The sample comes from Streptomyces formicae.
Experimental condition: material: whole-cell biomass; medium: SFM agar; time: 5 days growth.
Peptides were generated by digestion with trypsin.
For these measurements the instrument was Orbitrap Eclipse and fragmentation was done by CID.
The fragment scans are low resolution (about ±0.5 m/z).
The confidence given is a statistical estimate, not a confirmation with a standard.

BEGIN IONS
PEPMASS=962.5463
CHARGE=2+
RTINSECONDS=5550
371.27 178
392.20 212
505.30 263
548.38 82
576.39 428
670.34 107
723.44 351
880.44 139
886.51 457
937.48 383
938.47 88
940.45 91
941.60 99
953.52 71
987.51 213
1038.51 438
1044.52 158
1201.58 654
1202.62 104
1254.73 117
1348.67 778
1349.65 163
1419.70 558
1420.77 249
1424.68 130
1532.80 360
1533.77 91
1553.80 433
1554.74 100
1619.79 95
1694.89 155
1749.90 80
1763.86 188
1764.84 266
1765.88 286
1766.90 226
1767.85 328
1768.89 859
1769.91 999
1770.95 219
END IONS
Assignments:
ion	m/z
y(3)	371.27
y(6)	670.34
y(8)	880.44
y(9)	937.48
y(10)	1038.51
y(11)	1201.58
y(12)	1348.67
y(13)	1419.70
y(14)	1532.80
b(1)	392.20
b(2)	505.30
b(3)	576.39
b(4)	723.44
b(5)	886.51
b(6)	987.51
b(7)	1044.52
b(9)	1254.73
b(11)	1424.68
b(12)	1553.80
b(14)	1749.90
a(3)	548.38
precursor-H2O^2+	953.52
y(9) iso1	938.47
y(11) iso1	1202.62
y(12) iso1	1349.65
y(13) iso1	1420.77
y(14) iso1	1533.77
b(12) iso1	1554.74
Candidate: (+304.21)-SLAFYTGPLGLEPVR (99%)
Modified residues: a TMTpro tag on the N-terminus | Intensity explained: 66% | Bonds covered: 11 of 14 | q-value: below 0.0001 | Protein: VOC domain-containing protein (KY5_7625, A0A291QMF4) | Protein's organism: Streptomyces formicae | Observed mass: 1923.078 Da | Residues whose order the peaks leave open: P8-L9, G10-L11, P13-V14